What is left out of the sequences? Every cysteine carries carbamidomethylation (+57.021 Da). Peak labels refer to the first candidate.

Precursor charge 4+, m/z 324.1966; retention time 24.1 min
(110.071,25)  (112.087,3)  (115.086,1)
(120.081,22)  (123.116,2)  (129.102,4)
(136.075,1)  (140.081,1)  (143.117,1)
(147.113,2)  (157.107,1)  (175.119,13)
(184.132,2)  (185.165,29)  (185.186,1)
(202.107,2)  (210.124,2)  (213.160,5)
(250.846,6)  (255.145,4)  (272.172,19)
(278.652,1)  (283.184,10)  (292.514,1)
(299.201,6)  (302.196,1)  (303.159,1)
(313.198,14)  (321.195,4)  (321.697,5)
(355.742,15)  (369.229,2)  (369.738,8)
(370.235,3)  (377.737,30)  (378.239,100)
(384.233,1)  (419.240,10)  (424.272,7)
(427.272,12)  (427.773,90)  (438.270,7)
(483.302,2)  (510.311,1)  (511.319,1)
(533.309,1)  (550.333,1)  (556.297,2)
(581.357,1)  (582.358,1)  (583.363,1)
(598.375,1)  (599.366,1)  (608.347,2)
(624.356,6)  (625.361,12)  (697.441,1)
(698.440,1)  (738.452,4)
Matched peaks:
175.119	y1 +R
272.172	y2 +P
419.240	y3 +F
210.124	y3(2+)
556.297	y4 +H
278.652	y4(2+)
157.107	b2(2+) +RR
313.198	b5(2+) +LAQ
369.738	b6(2+) +I
438.270	b7(2+) +H
292.514	b7(3+)
255.145	y2-NH3
110.071	immonium H
112.087	immonium R-NH3
120.081	immonium F
Candidates, best first: {"RRLAQIHFPR": "99%"}
Modifications: none; Molecular formula: C58H96N22O12; Theoretical neutral mass: 1292.7578 Da; Bond coverage: 6 of 9; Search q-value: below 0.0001; Measured neutral mass: 1292.757 Da

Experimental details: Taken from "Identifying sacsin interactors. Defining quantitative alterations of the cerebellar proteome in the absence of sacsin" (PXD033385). Species listed for the study: Homo sapiens and Mus musculus. The sample: strain: C57BL/6; material: cerebellum; genotype: wild type; extract: whole tissue lysate (8 M urea); method: Orbitrap Exploris 480. Enzyme used for proteolysis: trypsin. Frag. method: HCD.